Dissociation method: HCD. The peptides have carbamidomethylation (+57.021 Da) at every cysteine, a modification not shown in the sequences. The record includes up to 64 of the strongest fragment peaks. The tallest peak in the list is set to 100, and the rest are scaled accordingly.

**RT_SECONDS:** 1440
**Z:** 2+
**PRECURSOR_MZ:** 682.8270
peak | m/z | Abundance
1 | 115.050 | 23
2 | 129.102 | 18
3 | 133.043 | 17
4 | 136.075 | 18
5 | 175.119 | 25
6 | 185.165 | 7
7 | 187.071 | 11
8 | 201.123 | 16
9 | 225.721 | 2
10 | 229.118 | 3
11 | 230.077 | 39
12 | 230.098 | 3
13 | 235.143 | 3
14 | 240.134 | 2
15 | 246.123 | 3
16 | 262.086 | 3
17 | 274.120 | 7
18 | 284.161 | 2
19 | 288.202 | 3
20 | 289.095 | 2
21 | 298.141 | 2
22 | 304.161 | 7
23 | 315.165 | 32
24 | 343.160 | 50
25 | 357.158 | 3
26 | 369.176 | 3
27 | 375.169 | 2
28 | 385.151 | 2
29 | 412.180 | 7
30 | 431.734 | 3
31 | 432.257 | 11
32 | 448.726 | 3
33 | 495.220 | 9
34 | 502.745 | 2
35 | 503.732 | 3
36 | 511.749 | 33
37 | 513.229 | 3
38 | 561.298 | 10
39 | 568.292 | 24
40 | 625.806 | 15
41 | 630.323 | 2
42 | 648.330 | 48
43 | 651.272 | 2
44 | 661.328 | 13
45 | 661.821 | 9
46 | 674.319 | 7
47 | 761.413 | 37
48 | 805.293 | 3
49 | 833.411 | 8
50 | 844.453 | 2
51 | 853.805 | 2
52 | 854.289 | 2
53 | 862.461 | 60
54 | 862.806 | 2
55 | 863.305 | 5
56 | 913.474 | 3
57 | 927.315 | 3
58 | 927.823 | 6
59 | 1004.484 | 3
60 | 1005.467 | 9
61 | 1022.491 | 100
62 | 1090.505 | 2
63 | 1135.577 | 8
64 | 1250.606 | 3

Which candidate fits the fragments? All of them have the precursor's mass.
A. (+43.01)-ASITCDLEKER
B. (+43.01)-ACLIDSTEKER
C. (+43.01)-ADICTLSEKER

C ((+43.01)-ADICTLSEKER). Matches (b and y ions) = 8 for A, 7 for B and 17 for C.

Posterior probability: 0.99
Matched peaks: [(115.050, "b1"), (133.043, "imm C(cam)"), (175.119, "y1"), (201.123, "int(LS)"), (229.118, "int(DI)"), (230.077, "b2"), (262.086, "int(CT)"), (274.120, "int(IC)"), (304.161, "y2"), (315.165, "a3"), (343.160, "b3"), (357.158, "int(ICT-H2O)"), (375.169, "int(ICT)"), (431.734, "y7²⁺"), (432.257, "y3"), (502.745, "y8-H2O²⁺"), (511.749, "y8²⁺"), (561.298, "y4"), (568.292, "y9²⁺"), (625.806, "y10²⁺"), (630.323, "y5-H2O"), (648.330, "y5"), (674.319, "parent-NH3²⁺"), (761.413, "y6"), (844.453, "y7-H2O"), (862.461, "y7"), (1004.484, "y8-H2O"), (1005.467, "y8-NH3"), (1022.491, "y8"), (1135.577, "y9"), (1250.606, "y10")]